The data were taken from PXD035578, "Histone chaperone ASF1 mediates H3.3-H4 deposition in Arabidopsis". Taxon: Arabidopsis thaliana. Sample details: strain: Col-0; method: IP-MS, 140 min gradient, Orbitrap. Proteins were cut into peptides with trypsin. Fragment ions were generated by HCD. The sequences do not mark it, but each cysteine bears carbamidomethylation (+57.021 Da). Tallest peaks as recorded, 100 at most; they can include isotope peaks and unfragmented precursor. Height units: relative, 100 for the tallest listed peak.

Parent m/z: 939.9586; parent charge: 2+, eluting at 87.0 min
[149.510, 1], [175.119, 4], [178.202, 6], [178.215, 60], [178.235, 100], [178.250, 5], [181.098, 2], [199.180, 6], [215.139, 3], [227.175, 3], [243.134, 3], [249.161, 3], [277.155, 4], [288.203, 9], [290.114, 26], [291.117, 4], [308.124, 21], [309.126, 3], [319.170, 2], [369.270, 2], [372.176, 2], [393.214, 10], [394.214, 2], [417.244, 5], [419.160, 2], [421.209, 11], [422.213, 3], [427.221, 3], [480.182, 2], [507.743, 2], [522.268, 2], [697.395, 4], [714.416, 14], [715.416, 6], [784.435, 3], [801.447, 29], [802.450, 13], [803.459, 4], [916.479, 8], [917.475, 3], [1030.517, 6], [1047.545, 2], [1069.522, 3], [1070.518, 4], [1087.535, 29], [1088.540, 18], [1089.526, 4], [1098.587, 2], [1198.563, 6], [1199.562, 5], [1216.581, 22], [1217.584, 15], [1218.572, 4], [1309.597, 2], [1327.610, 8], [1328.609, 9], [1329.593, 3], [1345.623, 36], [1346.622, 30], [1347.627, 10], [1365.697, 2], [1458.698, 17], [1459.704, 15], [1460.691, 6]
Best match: GSYLIEEGNDSPSLELR, secure, 99%
Mods: none
Formula: C80H127N21O31
Matched intensity: 67%
Backbone bonds with an ion: 12 of 16
Termini: one end was not made by the enzyme
Fragment annotation: y1 (175.119); LI-CO internal (199.180); IE-CO internal (215.139); LI internal (227.175); IE internal (243.134); YL-CO internal (249.161); YL internal (277.155); y2 (288.203); b3-H2O (290.114); b3-H2O isotope (291.117); b3 (308.124); b3 isotope (309.126); IEE internal (372.176); a4 (393.214); a4 isotope (394.214); y3 (417.244); b4 (421.209); b4 isotope (422.213); PSLE internal (427.221); y6-NH3 (697.395); y6 (714.416); y6 isotope (715.416); y7 (801.447); y7 isotope (802.450); y7 2nd isotope (803.459); y8 (916.479); y8 isotope (917.475); y9 (1030.517); y10-H2O (1069.522); y10-NH3 (1070.518); y10 (1087.535); y10 isotope (1088.540); y11-H2O (1198.563); y11-H2O isotope (1199.562); y11 (1216.581); y11 isotope (1217.584); y12-H2O (1327.610); y12-NH3 (1328.609); y12 (1345.623); y12 isotope (1346.622); y12 2nd isotope (1347.627); y13 (1458.698); y13 isotope (1459.704)